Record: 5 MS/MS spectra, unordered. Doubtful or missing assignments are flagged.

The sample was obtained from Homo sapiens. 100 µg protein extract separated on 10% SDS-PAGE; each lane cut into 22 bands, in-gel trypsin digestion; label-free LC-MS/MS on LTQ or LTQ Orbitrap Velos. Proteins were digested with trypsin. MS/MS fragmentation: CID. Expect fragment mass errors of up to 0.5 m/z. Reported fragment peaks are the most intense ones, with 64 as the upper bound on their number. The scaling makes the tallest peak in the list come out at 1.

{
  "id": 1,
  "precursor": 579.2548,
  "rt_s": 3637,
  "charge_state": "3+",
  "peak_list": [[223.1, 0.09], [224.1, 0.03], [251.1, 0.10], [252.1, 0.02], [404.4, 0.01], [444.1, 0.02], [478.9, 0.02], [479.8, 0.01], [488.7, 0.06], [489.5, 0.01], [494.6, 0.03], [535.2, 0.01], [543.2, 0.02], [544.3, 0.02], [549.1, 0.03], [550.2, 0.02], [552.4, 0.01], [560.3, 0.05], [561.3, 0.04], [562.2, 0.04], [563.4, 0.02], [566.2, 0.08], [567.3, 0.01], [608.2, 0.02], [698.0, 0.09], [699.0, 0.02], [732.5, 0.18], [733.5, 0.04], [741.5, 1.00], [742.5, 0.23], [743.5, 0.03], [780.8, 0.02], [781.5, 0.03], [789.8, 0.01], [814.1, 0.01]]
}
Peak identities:
223.1: y4²⁺
444.1: y4
732.5: y6
733.5: y6 M+1
781.5: b16²⁺
Ranking: {"AADISESSGADC(cam)KGDPR": 0.80}

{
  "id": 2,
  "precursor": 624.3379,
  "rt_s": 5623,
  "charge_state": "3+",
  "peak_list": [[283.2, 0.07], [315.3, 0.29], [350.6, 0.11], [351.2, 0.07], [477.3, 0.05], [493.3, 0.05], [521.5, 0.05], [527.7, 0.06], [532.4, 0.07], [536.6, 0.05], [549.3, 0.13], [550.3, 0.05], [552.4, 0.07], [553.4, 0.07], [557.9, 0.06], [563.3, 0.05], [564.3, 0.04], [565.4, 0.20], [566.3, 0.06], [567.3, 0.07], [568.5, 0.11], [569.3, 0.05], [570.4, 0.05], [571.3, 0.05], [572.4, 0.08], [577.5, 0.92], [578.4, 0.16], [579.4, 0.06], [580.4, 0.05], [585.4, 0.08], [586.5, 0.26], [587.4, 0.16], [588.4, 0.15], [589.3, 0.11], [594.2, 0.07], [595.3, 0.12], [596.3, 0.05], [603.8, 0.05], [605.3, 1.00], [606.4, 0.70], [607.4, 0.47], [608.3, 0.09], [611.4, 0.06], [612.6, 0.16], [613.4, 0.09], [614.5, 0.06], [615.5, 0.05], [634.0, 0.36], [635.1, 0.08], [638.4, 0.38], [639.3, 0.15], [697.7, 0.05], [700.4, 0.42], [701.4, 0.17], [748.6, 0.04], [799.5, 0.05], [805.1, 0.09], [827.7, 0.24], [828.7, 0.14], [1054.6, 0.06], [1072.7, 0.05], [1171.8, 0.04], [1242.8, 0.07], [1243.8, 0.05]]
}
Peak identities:
350.6: b6²⁺
493.3: b8²⁺
553.4: b5-H2O
572.4: y5-NH3
577.5: y10-H2O²⁺
586.5: y10²⁺
700.4: b6
701.4: b6 M+1
827.7: b14²⁺
1171.8: y10
Ranking: {"VLDDKEERPSLRSQAK": 0.90}

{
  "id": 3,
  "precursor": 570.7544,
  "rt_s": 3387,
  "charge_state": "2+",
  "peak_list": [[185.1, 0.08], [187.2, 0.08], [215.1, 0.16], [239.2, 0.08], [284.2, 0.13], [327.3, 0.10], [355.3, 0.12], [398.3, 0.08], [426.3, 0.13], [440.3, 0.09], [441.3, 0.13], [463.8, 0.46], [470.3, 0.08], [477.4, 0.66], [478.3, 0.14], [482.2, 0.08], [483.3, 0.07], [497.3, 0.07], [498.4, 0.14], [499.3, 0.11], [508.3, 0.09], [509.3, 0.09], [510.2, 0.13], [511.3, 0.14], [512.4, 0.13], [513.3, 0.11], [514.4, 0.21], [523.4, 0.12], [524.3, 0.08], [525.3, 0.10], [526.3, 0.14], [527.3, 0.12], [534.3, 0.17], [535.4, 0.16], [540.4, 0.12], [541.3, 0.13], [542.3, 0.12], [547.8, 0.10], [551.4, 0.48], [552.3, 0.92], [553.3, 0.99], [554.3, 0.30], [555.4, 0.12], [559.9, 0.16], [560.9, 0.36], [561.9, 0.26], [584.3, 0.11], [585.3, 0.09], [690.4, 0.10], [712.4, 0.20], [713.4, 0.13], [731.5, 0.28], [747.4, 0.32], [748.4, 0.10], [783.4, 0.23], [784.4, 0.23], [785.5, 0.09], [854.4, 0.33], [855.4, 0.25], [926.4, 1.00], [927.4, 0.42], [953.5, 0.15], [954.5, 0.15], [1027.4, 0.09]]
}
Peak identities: no ion series assigned
Ranking: unassigned

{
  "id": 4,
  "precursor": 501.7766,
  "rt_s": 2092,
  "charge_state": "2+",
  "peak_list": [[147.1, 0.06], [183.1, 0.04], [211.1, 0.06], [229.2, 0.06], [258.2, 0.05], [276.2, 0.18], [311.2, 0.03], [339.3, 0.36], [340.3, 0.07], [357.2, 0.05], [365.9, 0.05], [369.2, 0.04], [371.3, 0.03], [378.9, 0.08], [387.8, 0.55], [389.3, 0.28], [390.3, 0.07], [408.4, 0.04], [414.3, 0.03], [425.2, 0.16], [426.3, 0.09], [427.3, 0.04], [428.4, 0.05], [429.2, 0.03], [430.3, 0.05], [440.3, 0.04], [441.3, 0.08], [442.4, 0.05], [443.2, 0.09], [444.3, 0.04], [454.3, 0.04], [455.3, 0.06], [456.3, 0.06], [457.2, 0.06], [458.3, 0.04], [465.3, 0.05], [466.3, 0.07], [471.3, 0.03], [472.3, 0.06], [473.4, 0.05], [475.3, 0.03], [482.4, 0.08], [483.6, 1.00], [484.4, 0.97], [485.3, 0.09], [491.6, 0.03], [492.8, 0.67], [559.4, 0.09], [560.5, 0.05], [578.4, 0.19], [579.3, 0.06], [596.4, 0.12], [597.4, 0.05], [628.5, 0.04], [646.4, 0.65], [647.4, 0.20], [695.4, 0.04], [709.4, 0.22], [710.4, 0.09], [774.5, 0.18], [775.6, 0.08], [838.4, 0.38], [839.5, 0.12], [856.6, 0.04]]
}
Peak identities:
147.1: y1
211.1: b2-NH3
258.2: y2-H2O
276.2: y2
339.3: b3-H2O
357.2: b3
371.3: y3-H2O
389.3: y3
390.3: y3 M+1
492.8: precursor-H2O²⁺
596.4: b5-H2O
646.4: y5
647.4: y5 M+1
709.4: b6-H2O
838.4: b7-H2O
839.5: b7-H2O M+1
856.6: b7
Ranking: {"NIEKEIEK": 0.90}

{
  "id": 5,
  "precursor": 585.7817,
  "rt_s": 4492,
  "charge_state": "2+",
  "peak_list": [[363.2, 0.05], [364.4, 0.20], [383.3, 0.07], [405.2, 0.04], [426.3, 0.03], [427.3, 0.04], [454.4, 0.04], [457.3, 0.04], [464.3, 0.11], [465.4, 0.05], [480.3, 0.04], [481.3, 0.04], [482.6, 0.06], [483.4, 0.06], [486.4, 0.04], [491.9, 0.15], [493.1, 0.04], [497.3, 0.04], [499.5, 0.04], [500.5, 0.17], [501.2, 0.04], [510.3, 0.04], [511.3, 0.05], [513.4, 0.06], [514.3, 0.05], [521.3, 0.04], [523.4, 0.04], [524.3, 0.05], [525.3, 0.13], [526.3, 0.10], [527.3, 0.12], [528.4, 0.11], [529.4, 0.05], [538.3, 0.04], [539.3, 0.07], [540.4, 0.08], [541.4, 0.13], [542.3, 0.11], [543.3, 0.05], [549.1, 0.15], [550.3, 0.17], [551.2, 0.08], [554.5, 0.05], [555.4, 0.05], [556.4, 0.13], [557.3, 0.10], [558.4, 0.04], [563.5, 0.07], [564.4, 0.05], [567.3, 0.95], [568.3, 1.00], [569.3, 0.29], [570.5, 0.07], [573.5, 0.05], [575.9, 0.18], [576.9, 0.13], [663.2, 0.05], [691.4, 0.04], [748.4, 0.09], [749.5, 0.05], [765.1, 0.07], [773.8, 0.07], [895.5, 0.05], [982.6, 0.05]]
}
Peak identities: no ion series assigned
Ranking: unidentified